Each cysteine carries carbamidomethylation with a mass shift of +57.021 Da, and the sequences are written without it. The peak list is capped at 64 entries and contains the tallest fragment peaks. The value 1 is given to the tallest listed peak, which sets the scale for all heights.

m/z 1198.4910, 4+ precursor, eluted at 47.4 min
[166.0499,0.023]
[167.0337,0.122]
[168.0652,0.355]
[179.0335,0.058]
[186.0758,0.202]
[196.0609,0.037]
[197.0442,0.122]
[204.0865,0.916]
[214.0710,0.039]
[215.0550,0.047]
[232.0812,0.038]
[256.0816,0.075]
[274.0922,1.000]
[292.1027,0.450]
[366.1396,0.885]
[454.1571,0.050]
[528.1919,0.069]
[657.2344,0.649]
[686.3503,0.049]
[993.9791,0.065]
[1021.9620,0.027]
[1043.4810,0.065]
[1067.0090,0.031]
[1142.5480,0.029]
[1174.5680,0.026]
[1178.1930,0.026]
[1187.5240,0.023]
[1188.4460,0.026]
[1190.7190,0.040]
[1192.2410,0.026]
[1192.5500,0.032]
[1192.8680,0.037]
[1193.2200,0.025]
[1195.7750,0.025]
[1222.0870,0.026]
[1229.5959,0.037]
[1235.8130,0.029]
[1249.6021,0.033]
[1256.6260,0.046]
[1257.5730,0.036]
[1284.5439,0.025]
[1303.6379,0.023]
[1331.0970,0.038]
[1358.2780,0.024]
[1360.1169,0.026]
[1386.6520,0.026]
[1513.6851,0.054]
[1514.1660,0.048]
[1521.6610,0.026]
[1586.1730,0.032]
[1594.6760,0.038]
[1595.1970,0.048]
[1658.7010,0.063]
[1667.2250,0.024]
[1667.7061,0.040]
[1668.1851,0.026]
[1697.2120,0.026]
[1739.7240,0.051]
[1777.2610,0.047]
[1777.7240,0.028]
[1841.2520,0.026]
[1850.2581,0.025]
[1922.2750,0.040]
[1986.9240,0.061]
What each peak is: y(9) at 1043.4810, y(10) at 1142.5480, y(11) at 1256.6260, oxonium HexNAc-2H2O at 168.0652, oxonium HexNAc-H2O at 186.0758, oxonium HexNAc at 204.0865, oxonium NeuAc-H2O at 274.0922, oxonium NeuAc at 292.1027, oxonium HexHexNAc at 366.1396, oxonium Hex2HexNAc at 528.1919, oxonium HexHexNAcNeuAc at 657.2344, Y1++ at 993.9791, Y1+Fuc++ at 1067.0090, Y4++ at 1257.5730, Y1 at 1986.9240
Rank 1: ALSQQN(HexNAc5Hex6Fuc1NeuAc3)VSMDLATFMK
How sure: 90%
Calculated monoisotopic mass: 4789.9224 Da; Mass error: +2.6 ppm; Explained intensity: 72%; From protein: Mesothelin (MSLN, Q13421)

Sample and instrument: Derived from Homo sapiens. Cleavage enzyme: trypsin. The mass spectrometer was Orbitrap Fusion.